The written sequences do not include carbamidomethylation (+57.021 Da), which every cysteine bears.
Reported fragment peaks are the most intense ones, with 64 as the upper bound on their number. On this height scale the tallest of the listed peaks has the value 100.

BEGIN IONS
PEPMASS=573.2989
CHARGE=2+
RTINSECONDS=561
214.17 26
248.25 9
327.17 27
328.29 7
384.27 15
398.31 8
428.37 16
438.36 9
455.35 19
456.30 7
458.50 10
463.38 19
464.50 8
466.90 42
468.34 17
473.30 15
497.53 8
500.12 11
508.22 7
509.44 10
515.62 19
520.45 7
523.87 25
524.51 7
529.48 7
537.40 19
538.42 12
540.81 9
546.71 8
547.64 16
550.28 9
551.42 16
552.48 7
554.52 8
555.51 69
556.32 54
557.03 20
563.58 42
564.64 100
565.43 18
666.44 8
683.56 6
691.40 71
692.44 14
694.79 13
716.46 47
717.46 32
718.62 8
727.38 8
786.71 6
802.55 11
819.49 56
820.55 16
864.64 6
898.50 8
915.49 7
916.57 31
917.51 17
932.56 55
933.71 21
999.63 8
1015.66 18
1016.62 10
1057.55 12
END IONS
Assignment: VNLQNNSQTK (99%)
Modifications: none | Chemical formula: C46H80N16O18 | Calculated mass: 1144.5836 Da | Share of listed intensity explained: 46% | Bonds covered: 7 of 9 | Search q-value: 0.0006 | Organism: Bacillus subtilis | Measured neutral mass: 1144.583 Da | Order not shown by the fragments: S7-Q8
Peak annotations:
- 564.64: precursor-H2O 2+
- 691.40: y6
- 819.49: y7
- 932.56: y8
- 466.90: y8 2+
- 327.17: b3
- 214.17: b2
- 523.87: y9 2+
- 933.71: y8 13C
- 455.35: b4
- 463.38: y4
- 551.42: b5-H2O
- 820.55: y7 13C
- 692.44: y6 13C
- 438.36: b4-NH3
- 248.25: y2
- 464.50: y4 13C
- 898.50: b8
- 999.63: b9
- 666.44: b6-NH3
- 915.49: y8-NH3
- 456.30: b4 13C
- 683.56: b6

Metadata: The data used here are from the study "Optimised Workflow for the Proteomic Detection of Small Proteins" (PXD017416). The analysed material came from Bacillus subtilis subsp. subtilis str. 168. Conditions of this sample: strain: 168 trp+; material: cells (intracellular proteins); extract: Lys-C digest; method: LTQ Orbitrap Elite, CID. The experiment used CID for fragmentation. Fragment masses are of low resolution, good to about 0.5 m/z.